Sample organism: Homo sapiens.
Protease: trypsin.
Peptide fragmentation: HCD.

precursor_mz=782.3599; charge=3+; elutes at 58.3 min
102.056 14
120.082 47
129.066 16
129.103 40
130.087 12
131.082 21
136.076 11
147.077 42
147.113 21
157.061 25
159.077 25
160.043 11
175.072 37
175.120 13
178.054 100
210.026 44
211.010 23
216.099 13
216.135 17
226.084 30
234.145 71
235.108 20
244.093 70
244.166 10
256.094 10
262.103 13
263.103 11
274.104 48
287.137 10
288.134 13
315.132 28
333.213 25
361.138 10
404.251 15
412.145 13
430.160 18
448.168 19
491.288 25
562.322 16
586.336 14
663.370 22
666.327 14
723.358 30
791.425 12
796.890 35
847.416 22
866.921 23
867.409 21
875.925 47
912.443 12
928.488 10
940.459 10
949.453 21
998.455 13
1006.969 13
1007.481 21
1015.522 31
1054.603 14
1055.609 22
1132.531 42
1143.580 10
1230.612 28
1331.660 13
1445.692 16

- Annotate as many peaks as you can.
  y1 147.113
y2 234.145
y3 333.213
y4 404.251
y5 491.288
y6 562.322
y7 663.370
y8 791.425
y9 928.488
y10 1015.522
y11 1143.580
y12 1230.612
y13 1331.660
y13++ 666.327
y14 1445.692
y14++ 723.358
y15++ 796.890
y16++ 847.416
y17++ 875.925
y18++ 949.453
y19++ 1006.969
b2 175.072
b3 262.103
b5 448.168
y1-H2O 129.103
y1-NH3 130.087
y2-H2O 216.135
y17-H2O++ 866.921
y17-NH3++ 867.409
y18-H2O++ 940.459
y19-NH3++ 998.455
b2-H2O 157.061
b3-H2O 244.093
b4-H2O 315.132
b5-H2O 430.160
a2 147.077
internal SA-CO 131.082
internal SA 159.077
internal NT 216.099
internal DF-CO 235.108
internal SAD-H2O 256.094
internal DF 263.103
internal SAD 274.104
internal SSAD 361.138
imm. F 120.082

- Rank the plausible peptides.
  1. SSSADFGTFNTSQSHQTASAVSK, firm

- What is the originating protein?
  Arf-GAP domain and FG repeat-containing protein 1 (AGFG1, P52594), residues 291 to 313.

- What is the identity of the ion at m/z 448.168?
  mz=448.168; ion=b5; description=the first 5 residues (SSSAD), charge 1+

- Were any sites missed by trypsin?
  Missed sites: 0.

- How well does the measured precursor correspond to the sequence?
  A theoretical m/z of 782.3595 puts the error at +0.5 ppm.